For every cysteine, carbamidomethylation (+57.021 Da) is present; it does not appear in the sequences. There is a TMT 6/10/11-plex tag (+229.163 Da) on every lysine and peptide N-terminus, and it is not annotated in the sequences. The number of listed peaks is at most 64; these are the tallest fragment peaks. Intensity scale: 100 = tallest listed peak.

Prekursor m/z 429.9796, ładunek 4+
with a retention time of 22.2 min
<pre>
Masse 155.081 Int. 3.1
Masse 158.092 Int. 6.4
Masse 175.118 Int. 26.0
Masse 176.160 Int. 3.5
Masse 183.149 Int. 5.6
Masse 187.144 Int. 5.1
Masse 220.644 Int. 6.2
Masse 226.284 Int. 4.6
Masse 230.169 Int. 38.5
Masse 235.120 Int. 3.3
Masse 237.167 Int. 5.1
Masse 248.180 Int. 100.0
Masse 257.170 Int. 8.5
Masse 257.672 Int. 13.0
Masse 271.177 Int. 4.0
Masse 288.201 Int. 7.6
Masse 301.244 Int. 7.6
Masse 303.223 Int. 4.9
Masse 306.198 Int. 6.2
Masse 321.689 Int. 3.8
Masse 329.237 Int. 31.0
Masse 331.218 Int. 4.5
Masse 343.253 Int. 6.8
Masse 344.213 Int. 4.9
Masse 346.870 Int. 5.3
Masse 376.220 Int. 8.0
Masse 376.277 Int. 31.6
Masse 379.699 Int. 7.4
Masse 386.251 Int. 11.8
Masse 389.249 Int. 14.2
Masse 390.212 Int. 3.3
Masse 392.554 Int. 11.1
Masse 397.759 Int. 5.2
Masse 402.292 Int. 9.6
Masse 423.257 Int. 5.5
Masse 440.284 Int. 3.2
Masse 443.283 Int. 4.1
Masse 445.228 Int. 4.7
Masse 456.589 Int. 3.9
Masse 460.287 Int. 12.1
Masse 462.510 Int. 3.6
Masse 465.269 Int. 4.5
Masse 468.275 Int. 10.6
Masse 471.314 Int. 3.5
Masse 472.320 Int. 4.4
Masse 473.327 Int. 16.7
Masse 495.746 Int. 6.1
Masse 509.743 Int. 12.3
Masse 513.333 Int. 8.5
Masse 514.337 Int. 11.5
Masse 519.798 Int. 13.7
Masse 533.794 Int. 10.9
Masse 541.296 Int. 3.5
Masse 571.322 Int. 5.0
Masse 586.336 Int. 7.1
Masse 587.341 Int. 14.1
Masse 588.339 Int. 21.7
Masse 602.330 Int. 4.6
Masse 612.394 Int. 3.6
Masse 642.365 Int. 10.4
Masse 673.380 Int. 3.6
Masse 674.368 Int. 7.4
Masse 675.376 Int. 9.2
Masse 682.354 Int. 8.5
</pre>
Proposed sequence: RDEQMEPEPK
Assignment confidence: 90%
PTMs: only the fixed ones; Theoretical neutral mass: 1715.8918 Da; Share of listed intensity explained: 18%; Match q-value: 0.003; From protein: Pentatricopeptide repeat-containing protein 1, mitochondrial (PTCD1, O75127); Organism: Homo sapiens; Residues whose order the peaks leave open: R1-Q4, P7-E8
Ions assigned: 230.169 = cleaved tag | 376.277 = y1 | 473.327 = y2 | 509.743 = b6^2 | 379.699 = b4^2 | 237.167 = y2^2 | 445.228 = b5^2

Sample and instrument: Organism: Homo sapiens. The sample: strain: SaOS-2; material: osteosarcoma cells; tmt mix: MST4 overexpression and empty vector control, three replicates each. The sample was digested using trypsin. MS/MS on Orbitrap Fusion, fragmentation by HCD.